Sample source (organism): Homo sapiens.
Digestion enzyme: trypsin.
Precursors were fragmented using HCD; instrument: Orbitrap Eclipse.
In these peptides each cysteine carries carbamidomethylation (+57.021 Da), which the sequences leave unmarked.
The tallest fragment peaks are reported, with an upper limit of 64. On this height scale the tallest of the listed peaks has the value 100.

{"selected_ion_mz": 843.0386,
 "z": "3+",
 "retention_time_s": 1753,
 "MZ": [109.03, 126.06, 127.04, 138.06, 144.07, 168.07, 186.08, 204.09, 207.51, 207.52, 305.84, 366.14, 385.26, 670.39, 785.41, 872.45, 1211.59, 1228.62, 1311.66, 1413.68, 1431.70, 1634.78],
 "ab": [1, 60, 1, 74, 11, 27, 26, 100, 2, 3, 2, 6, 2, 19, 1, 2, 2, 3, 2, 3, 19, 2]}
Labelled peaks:
ion	m/z
oxonium HexNAc fragment	138.06
oxonium HexNAc fragment	144.07
oxonium HexNAc-2H2O	168.07
oxonium HexNAc-H2O	186.08
oxonium HexNAc	204.09
oxonium HexHexNAc	366.14
y3	385.26
y6	670.39
y7	785.41
y8	872.45
Y0	1228.62
Y1	1431.70
Y2	1634.78
Proposed sequence: EN[Glycan:HexNAc4Hex3]ISDPTSPLR
Conf.: very likely
PTMs: an N-glycan of composition HexNAc4Hex3 on N2
Intensity explained: 80%
Backbone bonds with an ion: 4 of 10
Protein match: Immunoglobulin J chain (JCHAIN, P01591)
Observed mass: 2526.094 Da
Order not fixed by the main ion series: E1-I3, P6-S8, P9-R11